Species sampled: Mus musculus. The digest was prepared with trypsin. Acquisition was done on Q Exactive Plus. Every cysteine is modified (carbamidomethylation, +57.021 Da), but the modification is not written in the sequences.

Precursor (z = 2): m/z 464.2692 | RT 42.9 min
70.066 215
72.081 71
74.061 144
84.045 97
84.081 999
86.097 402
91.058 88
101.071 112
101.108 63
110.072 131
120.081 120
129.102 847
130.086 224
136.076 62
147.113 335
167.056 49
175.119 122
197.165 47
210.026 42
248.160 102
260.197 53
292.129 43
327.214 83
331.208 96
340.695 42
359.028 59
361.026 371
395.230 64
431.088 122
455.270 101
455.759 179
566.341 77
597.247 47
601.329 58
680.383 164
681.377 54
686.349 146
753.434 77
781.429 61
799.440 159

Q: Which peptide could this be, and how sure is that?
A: KLYQTFK
Posterior probability: 90%
Runners-up: KLYQFTK (5%)

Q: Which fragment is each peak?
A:
74.061 → immonium T
84.045 → immonium Q-NH3
84.081 → immonium K-NH3
86.097 → immonium L/I
101.071 → immonium Q
101.108 → a1
120.081 → immonium F
129.102 → y1-H2O
130.086 → y1-NH3
136.076 → immonium Y
147.113 → y1
395.230 → y3
455.270 → precursor-H2O^2
455.759 → precursor-NH3^2
686.349 → y5
753.434 → a6
781.429 → b6
799.440 → y6

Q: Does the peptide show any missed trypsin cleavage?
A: Yes, 1; the enzyme did not cut after K1.